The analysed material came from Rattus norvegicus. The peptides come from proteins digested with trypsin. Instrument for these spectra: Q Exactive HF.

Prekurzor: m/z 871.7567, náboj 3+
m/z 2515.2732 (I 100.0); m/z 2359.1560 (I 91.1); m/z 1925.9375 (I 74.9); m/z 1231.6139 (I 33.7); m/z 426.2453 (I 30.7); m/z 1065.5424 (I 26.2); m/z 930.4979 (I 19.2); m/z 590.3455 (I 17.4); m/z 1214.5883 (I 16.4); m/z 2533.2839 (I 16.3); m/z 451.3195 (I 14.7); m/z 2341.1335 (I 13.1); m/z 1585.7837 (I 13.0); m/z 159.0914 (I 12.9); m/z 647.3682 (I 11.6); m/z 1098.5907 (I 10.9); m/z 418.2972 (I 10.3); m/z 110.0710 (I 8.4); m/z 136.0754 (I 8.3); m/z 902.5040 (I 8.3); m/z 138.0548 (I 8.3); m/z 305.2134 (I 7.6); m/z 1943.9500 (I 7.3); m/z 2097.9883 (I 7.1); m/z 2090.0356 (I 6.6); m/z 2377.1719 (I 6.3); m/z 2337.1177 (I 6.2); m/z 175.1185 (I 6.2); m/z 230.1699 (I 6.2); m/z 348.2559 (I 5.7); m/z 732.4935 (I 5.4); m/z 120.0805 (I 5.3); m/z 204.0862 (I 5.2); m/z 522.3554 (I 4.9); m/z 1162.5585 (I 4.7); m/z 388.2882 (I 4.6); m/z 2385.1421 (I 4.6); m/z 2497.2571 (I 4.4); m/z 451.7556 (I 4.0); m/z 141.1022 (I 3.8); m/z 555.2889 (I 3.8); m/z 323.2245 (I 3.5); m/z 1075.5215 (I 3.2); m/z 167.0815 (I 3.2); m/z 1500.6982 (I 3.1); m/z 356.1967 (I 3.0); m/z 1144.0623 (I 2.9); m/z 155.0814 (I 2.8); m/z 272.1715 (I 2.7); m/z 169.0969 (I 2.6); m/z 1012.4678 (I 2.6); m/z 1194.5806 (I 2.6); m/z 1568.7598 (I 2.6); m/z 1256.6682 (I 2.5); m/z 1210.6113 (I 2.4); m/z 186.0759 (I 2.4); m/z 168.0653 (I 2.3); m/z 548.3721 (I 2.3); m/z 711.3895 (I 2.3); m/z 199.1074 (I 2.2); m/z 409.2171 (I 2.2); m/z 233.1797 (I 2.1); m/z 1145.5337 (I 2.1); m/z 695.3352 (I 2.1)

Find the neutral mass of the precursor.
From (m/z − 1.00728) × 3 we get 2612.248 Da.

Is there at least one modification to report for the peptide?
Yes. Reportable: a TMTpro tag on the N-terminus and phosphorylation on S11.

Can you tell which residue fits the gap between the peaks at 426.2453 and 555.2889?
It works out to 129.0436, which fits glutamate (E) (residue mass 129.0426).

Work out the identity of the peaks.
175.1185 y1+ +R; 272.1715 y2+ +P; 426.2453 y4+ +PG; 555.2889 y5+ +E; 711.3895 y6+ +R; 356.1967 y6++; 1065.5424 y9+ +PQE; 1012.4678 y17++; 418.2972 b1+ +[TMTpro]-L; 590.3455 b3+ +GD; 647.3682 b4+ +G; 930.4979 b6+ +PW; 1098.5907 b8+ +PA; 409.2171 y4-NH3+; 1231.6139 y11-H3PO4+; 1585.7837 y14-H3PO4+; 1925.9375 y17-H3PO4+; 2097.9883 y19-H3PO4+; 2090.0356 b16-H3PO4+; 902.5040 a6+; 141.1022 int. PA-CO; 155.0814 int. GP; 169.0969 int. PA; 159.0914 W immonium; 305.2134 tag ion

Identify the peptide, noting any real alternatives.
1. [TMTpro]-LGDGPWPAWPS[Phospho]PQEREPGPR (secure)

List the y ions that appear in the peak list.
y1, y2, y4, y5, y6, y9 and y17.